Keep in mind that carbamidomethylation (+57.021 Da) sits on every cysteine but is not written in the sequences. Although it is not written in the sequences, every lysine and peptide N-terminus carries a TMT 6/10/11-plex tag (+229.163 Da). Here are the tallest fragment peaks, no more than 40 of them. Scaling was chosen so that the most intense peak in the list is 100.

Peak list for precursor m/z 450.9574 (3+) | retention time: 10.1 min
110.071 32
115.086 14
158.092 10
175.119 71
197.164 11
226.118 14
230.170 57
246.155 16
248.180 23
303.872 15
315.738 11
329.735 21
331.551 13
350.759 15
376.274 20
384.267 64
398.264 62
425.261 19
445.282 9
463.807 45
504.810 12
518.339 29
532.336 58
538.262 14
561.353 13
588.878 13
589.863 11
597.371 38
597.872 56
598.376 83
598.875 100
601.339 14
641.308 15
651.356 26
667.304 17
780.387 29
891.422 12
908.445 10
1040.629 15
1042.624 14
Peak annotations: 110.071 (Imm-H), 158.092 (y1-NH3), 175.119 (y1), 230.170 (whole tag), 350.759 (b2^2), 425.261 (y3), 445.282 (precursor-NH3^3), 463.807 (b4^2), 504.810 (y6^2), 532.336 (b5^2), 588.878 (b6^2), 651.356 (y5)
Best candidate: LKPEHLR
Est. probability: 80%
Competing matches: IKPEHIR [20%]
Precursor neutral mass: 1349.850 Da

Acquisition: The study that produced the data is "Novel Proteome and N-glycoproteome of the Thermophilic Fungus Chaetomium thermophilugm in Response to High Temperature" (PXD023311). Origin (species): Thermochaetoides thermophila. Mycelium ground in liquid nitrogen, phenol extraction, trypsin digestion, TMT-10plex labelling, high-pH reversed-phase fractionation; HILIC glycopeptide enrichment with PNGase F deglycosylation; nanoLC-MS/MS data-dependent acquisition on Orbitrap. Sample details: strain: CGMCC 3.17990; material: mycelium; medium: CCM medium; time: 3 days growth; temperature: 30, 50 and 55 °C mixed in one TMT set; fraction: 3. Cleavage enzyme: trypsin. Spectra from Q Exactive Plus, fragmentation method HCD.